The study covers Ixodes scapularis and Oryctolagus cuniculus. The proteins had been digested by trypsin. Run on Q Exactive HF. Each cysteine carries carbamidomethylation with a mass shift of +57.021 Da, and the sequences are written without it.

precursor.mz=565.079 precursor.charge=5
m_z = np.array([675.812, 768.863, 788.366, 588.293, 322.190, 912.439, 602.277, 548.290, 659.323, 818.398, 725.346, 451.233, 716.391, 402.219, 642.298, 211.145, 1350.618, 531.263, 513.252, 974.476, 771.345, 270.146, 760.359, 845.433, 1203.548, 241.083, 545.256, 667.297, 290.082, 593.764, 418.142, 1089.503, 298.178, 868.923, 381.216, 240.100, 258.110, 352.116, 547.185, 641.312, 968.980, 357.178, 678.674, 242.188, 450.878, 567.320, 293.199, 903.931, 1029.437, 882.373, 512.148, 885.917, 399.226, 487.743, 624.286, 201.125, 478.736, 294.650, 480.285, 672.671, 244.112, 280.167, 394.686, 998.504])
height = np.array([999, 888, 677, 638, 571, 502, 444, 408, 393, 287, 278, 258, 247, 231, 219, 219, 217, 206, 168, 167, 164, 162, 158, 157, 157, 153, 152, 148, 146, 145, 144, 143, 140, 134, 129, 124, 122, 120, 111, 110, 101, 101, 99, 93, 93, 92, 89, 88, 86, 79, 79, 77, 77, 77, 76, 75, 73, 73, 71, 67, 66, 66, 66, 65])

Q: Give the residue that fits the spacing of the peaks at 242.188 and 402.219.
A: The gap equals 160.031 and corresponds to cysteine (C) with carbamidomethylation, which has a residue mass of 160.031.

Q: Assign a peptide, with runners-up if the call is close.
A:
1. KLCEQEPLSTVSVFNDEEKHEFR (0.99)

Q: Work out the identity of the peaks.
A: internal-LS = 201.125; internal-PL = 211.145; internal-EQ-H2O = 240.100; b2 = 242.188; internal-EQ = 258.110; internal-PLS-H2O = 280.167; internal-CE = 290.082; y4^2 = 294.650; internal-PLS = 298.178; y2 = 322.190; b6^2 = 394.686; internal-PLST = 399.226; b3 = 402.219; internal-CEQ = 418.142; y10^3 = 450.878; y3 = 451.233; y7-H2O^2 = 478.736; y7^2 = 487.743; b4-H2O = 513.252; b4 = 531.263; y8^2 = 545.256; internal-CEQE = 547.185; y4 = 588.293; y9-NH3^2 = 593.764; y9^2 = 602.277; b5-H2O = 641.312; b5-NH3 = 642.298; b5 = 659.323; y10-NH3^2 = 667.297; y10^2 = 675.812; y17^3 = 678.674; y5 = 716.391; y11^2 = 725.346; y12^2 = 768.863; b6-NH3 = 771.345; b6 = 788.366; y13^2 = 818.398; y6 = 845.433; y14^2 = 868.923; y15-NH3^2 = 903.931; y15^2 = 912.439; y16^2 = 968.980; y7 = 974.476; b8 = 998.504; y8 = 1089.503; y9 = 1203.548; y10 = 1350.618

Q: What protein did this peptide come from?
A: Ricinusin, putative (IscW_ISCW023901, B7QMQ5, Ixodes scapularis), residues 81 to 103; number of other genes with the same peptide: 1.